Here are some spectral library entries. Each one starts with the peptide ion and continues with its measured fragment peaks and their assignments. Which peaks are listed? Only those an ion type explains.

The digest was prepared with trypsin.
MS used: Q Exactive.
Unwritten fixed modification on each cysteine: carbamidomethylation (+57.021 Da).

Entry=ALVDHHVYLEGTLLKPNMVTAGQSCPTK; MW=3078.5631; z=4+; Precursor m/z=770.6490
m/e	Relative intensity %	assignment
212.1031	25	int PN
215.1389	8	int TL
230.1136	8	int TAG
235.1442	6	int VY-CO
242.1862	18	int LK
248.1602	7	y2
254.1496	24	int GTL-H2O
263.1390	9	int VY
272.1605	10	int GTL
288.1191	7	int EGT
327.2021	9	y3-H2O
343.1433	31	int PNM
345.2130	56	y3
385.2443	10	int GTLL
386.7081	10	b7(2+)
390.1513	6	int DHH
401.2026	8	int LEGT
442.2114	15	int PNMV
468.2406	16	b8(2+)
471.2388	15	int KPNM
489.2208	11	int VDHH
505.2436	20	y4
536.2828	6	b5
589.3023	7	b10(2+)
592.2762	30	y5
645.3459	8	a6
659.3312	10	b12-H2O(2+)
668.3374	6	b12(2+)
673.3419	36	b6
720.3353	10	y6
772.4095	44	b7
777.3558	63	y7
848.3933	46	y8
935.4734	37	b8
949.4411	100	y9
1048.5018	12	y10
1048.5629	11	b9
1177.5958	9	b10
1317.6583	6	b12-H2O
1390.6454	60	y13
1430.7358	6	b13-H2O
1518.7365	6	y14
1561.8368	13	b14
Confidence in the match: confident

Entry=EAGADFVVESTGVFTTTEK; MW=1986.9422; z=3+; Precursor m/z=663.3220
m/e	Relative intensity %	assignment
147.1129	38	y1
171.1493	13	int VV-CO
173.0922	32	a2
183.0767	38	b2-H2O
189.0870	16	int ST
199.1442	17	int VV
201.0871	12	b2
201.1234	30	int VE-CO
219.1494	19	int FV-CO
229.1185	34	int VE
235.1077	18	int DF-CO
244.0927	45	int GAD
247.1442	24	int FV
249.1234	13	int FT
258.1449	23	y2-H2O
263.1025	31	int DF
276.1553	15	y2
311.1350	22	b4-H2O
362.1713	15	int DFV
377.2034	24	y3
391.1615	7	int GADF
426.1619	78	b5-H2O
478.2506	38	y4
573.2301	33	b6-H2O
579.2988	46	y5
591.2408	18	b6
672.2995	34	b7-H2O
690.3103	40	b7
726.3670	100	y6
789.3768	13	b8
825.4348	18	y7
882.4569	76	y8
983.5042	17	y9
1070.5367	38	y10
1199.5773	24	y11
Confidence in the match: confident

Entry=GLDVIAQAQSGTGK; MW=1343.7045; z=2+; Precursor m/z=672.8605
m/e	Relative intensity %	assignment
129.1025	37	y1-H2O
143.1180	44	a2
147.1129	8	y1
171.1130	45	b2
185.1651	7	int VI-CO
186.1238	5	y2-H2O
187.1079	32	y2-NH3
204.1345	7	y2
213.1600	4	int VI
215.1029	7	int DV
229.1188	5	int LD
286.1398	100	b3
305.1808	5	y3
313.1865	6	int IAQ
357.2137	34	a4
362.2029	7	y4
385.2078	31	b4
449.2357	31	y5
560.2682	6	y6-NH3
648.3306	20	y7
759.3630	8	y8-NH3
776.3890	5	y8
830.3965	5	y9-NH3
847.4275	56	y9
960.5124	31	y10
Confidence in the match: confident

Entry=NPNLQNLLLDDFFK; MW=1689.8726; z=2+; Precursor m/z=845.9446
m/e	Relative intensity %	assignment
120.0811	51	F immonium
129.1024	20	y1-H2O
130.0864	11	y1-NH3
147.1128	30	y1
184.1083	16	a2
195.0765	54	b2-NH3
200.1394	9	int NL-CO
212.1033	100	b2
228.1343	17	int NL
243.1088	5	int QN
294.1815	33	y2
308.1351	6	b3-H2O
309.1194	46	b3-NH3
325.1870	8	int PNL
326.1456	29	b3
356.1927	9	int NLQ
422.2031	19	b4-NH3
439.2285	9	b4
441.2496	22	y3
453.2432	4	int PNLQ
491.2142	6	int LDDF
550.2618	8	b5-NH3
556.2764	26	y4
567.2871	5	b5
671.3032	23	y5
784.3889	33	y6
897.4704	36	y7
1010.5556	19	y8
1124.6001	36	y9
1235.6296	20	y10-NH3
1252.6542	10	y10
1365.7371	24	y11
1479.7828	8	y12
Confidence in the match: confident

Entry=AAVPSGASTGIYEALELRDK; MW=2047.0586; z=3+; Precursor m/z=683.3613
m/e	Relative intensity %	assignment
143.0816	100	b2
147.1131	18	y1
216.0984	13	int SGA
224.1031	31	int PSG-H2O
242.1134	68	int PSG
242.1499	46	b3
245.1131	9	y2-NH3
313.1505	56	int PSGA
364.1497	9	int YEA
400.1822	11	int PSGAS
418.2409	29	y3
531.3246	48	y4
643.3399	10	y5-NH3
660.3670	51	y5
773.4515	48	y6
811.9244	12	y15(2+)
844.4904	65	y7
903.9658	32	y17(2+)
973.5300	46	y8
1136.5980	93	y9
1306.7013	44	y11
1407.7429	13	y12
1494.7748	14	y13
Confidence in the match: confident